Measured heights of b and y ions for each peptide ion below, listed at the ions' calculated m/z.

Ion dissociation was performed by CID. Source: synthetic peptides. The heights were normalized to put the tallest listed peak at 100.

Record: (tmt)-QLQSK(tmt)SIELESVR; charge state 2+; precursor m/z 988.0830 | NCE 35
1372.820; 100 [b8]
603.346; 97 [y5]
809.472; 77 [y12^2+]
686.403; 73 [b4]
932.505; 68 [y8]
807.977; 60 [b10^2+]
1614.947; 60 [b10]
1376.795; 55 [y10]
743.456; 52 [b9^2+]
1617.937; 52 [y12]
851.493; 51 [b11^2+]
599.371; 48 [b3]
901.027; 48 [b12^2+]
358.229; 46 [b1]
1043.661; 39 [b5]
361.219; 38 [y3]
1801.047; 38 [b12]
1504.853; 33 [y11]
732.389; 32 [y6]
471.313; 31 [b2]
1289.763; 28 [y9]
1130.693; 27 [b6]
1243.777; 27 [b7]
845.473; 26 [y7]
752.930; 20 [y11^2+]
1485.904; 20 [b9]
565.850; 18 [b6^2+]
622.392; 15 [b7^2+]
490.262; 14 [y4]
688.901; 14 [y10^2+]
1701.979; 12 [b11]
645.385; 7 [y9^2+]
423.240; 1 [y7^2+]

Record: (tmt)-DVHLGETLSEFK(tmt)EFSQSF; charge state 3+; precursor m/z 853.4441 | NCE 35
1046.062; 100 [b14^2+]
908.006; 66 [b12^2+]
789.406; 56 [y11^2+]
1089.578; 53 [b15^2+]
972.528; 46 [b13^2+]
655.843; 37 [b10^2+]
729.377; 31 [b11^2+]
839.930; 17 [y12^2+]
1101.578; 13 [y7]
1153.607; 13 [b16^2+]
345.197; 12 [b1]
1464.721; 12 [y10]
581.324; 11 [b3]
1248.646; 11 [y8]
440.740; 10 [b6^2+]
547.806; 10 [b8^2+]
732.864; 9 [y10^2+]
1107.568; 9 [y17^2+]
491.264; 8 [b7^2+]
591.322; 8 [b9^2+]
551.293; 7 [y7^2+]
694.409; 7 [b4]
989.504; 7 [y15^2+]
444.266; 6 [b2]
468.209; 6 [y4]
615.277; 6 [y5]
744.320; 6 [y6]
751.430; 6 [b5]
1094.604; 6 [b8]
689.348; 5 [y9^2+]
880.473; 5 [b6]
253.118; 3 [y2]
624.827; 3 [y8^2+]
932.962; 3 [y14^2+]
981.520; 3 [b7]
1310.679; 3 [b10]
381.177; 2 [y3]
1197.123; 2 [b17^2+]
1457.747; 2 [b11]
347.708; 1 [b4^2+]
376.219; 1 [b5^2+]
1377.689; 1 [y9]

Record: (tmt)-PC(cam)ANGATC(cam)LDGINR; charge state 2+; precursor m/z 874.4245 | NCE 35
1289.582; 100 [b10]
459.267; 87 [y4]
1174.555; 33 [b9]
1573.730; 33 [b13]
800.392; 21 [b6]
672.334; 18 [b4]
631.301; 13 [y12^2+]
847.409; 13 [y7]
1076.515; 13 [y10]
487.254; 10 [b2]
729.355; 10 [b5]
1061.471; 10 [b8]
574.294; 8 [y5]
901.440; 8 [b7]
1190.558; 8 [y11]
558.291; 5 [b3]
687.378; 5 [y6]
948.457; 5 [y8]
1261.595; 5 [y12]
1346.603; 5 [b11]
1459.687; 5 [b12]
424.208; 3 [y7^2+]
1019.494; 3 [y9]

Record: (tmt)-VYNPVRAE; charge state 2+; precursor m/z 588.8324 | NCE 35
479.787; 100 [b6^2+]
606.345; 68 [b3]
848.426; 57 [y7]
515.306; 46 [b7^2+]
571.320; 46 [y5]
329.239; 35 [b1]
802.466; 25 [b5]
492.302; 22 [b2]
685.363; 18 [y6]
474.267; 10 [y4]
375.199; 8 [y3]
703.398; 6 [b4]
219.098; 5 [y2]
343.185; 1 [y6^2+]
424.717; 1 [y7^2+]

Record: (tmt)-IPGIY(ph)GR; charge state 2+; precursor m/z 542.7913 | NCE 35
742.328; 100 [y6]
343.254; 46 [b1]
610.413; 4 [b4]
645.276; 4 [y5]
371.668; 3 [y6^2+]
910.464; 2 [b6]
175.119; 1 [y1]
475.170; 1 [y3]
497.328; 1 [b3]
853.442; 1 [b5]

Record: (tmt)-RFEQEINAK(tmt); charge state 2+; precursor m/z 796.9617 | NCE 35
662.382; 100 [b3]
931.541; 88 [y6]
674.440; 83 [y4]
919.484; 73 [b5]
376.276; 67 [y1]
1207.652; 51 [y8]
561.356; 49 [y3]
1217.648; 35 [b8]
447.313; 34 [y2]
1146.610; 31 [b7]
386.271; 28 [b1]
790.441; 25 [b4]
1032.568; 24 [b6]
1060.584; 18 [y7]
533.340; 16 [b2]
803.482; 12 [y5]
573.809; 8 [b7^2+]
460.245; 7 [b5^2+]
609.327; 7 [b8^2+]
530.795; 3 [y7^2+]
604.330; 3 [y8^2+]
402.245; 2 [y5^2+]
466.274; 1 [y6^2+]

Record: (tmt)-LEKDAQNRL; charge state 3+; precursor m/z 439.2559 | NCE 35
530.305; 100 [y4]
601.342; 52 [y5]
402.246; 44 [y3]
393.732; 39 [b5^2+]
300.700; 31 [b3^2+]
358.688; 26 [y6^2+]
716.369; 21 [y6]
487.257; 15 [y8^2+]
301.174; 13 [y5^2+]
592.833; 13 [b8^2+]
457.761; 8 [b6^2+]
600.392; 6 [b3]
715.419; 4 [b4]
265.656; 3 [y4^2+]
288.203; 2 [y2]
472.297; 2 [b2]
514.782; 2 [b7^2+]
786.456; 2 [b5]